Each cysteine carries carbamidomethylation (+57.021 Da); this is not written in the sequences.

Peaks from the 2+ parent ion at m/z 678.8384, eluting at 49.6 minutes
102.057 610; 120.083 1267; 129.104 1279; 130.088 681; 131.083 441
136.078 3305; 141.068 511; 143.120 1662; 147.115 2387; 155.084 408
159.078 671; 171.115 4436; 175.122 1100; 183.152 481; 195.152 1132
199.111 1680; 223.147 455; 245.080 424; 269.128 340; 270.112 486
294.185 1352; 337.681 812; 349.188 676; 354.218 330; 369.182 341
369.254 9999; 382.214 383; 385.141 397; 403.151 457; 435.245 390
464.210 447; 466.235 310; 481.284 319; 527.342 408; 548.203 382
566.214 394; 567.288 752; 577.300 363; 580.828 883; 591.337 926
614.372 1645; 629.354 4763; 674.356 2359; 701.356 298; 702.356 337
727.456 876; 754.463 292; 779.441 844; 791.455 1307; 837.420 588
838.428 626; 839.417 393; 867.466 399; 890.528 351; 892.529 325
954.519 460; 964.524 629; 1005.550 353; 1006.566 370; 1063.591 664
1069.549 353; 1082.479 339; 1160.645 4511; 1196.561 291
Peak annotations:
| m/z | ion |
|---|---|
| 136.078 | immonium Y |
| 614.372 | y6-CH4SO+ |
| 791.455 | y7+ |
| 175.122 | y1+ |
| 591.337 | y5+ |
| 727.456 | y7-CH4SO+ |
| 159.078 | b2+ |
| 102.057 | immonium E |
| 141.068 | b2-H2O+ |
| 270.112 | b3-H2O+ |
| 954.519 | y8+ |
| 403.151 | b4+ |
| 131.083 | a2+ |
| 385.141 | b4-H2O+ |
| 566.214 | b5+ |
| 435.245 | y3+ |
| 548.203 | b5-H2O+ |
| 1005.550 | y9-CH4SO+ |
| 1069.549 | y9+ |
Possible identities:
  GTEDYISGVLM[Oxidation]R (0.99)
Molecular formula: C57H93N15O21S; Matched intensity: 22%; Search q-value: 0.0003; Protein's organism: Carnobacterium divergens; Observed mass: 1355.662 Da
Looks chimeric with: KMNPMVYCGLYPIDSSR, 3+, precursor 677.66. Ions: y3+ 349.188, y5+ 577.300, y6+ 674.356, b6+ 701.356, y7+ 837.420

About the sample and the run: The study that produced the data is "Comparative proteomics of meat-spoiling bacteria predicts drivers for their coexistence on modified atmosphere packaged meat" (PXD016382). Sample conditions: material: bacterial cells; medium: meat simulation medium; time: exponential growth phase. Peptides were generated by digestion with trypsin. Spectra were acquired by HCD fragmentation; the instrument was Q Exactive HF-X.